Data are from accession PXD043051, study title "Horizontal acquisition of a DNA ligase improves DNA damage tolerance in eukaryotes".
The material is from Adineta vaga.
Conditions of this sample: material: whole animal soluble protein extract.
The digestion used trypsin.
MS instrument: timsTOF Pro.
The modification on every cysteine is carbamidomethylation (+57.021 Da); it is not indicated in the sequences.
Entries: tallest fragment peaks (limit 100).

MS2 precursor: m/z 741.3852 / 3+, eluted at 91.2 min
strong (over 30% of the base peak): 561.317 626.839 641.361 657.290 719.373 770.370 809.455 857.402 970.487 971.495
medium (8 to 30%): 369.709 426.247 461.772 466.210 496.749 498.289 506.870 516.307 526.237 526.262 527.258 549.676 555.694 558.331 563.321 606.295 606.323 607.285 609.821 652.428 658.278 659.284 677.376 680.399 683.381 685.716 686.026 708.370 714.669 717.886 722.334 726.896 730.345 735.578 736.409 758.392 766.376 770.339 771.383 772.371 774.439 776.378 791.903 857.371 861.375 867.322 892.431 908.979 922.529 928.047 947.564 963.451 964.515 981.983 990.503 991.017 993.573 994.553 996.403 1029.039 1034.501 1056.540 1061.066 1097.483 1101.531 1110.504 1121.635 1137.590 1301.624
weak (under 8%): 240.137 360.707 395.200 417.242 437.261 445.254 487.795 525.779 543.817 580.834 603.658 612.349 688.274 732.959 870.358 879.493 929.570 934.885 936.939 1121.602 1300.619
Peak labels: {"360.707": "b7-H2O++", "369.709": "b7++", "395.200": "y3", "461.772": "b9++", "526.237": "y4", "561.317": "b11++", "606.295": "y10-H2O++", "626.839": "b12++", "641.361": "b6", "657.290": "y5", "683.381": "b13++", "717.886": "b14-H2O++", "726.896": "b14++", "770.370": "y6", "774.439": "b15-H2O++", "809.455": "b8", "857.402": "y7", "922.529": "b9", "970.487": "y8", "971.495": "y8 isotope", "981.983": "y18-NH3++", "990.503": "y18++", "993.573": "b10", "1101.531": "y9", "1121.635": "b11", "1300.619": "y11", "1301.624": "y11 isotope"}
Candidate peptides:
1) NKPISTPALAQMISIMMYGR (confident)
Formula: C97H164N26O27S3; Theoretical neutral mass: 2221.1421 Da; Share of listed intensity explained: 48%; Cleavages seen: 13 of 19; Neutral mass: 2221.134 Da; Cleavage: one end was not made by the enzyme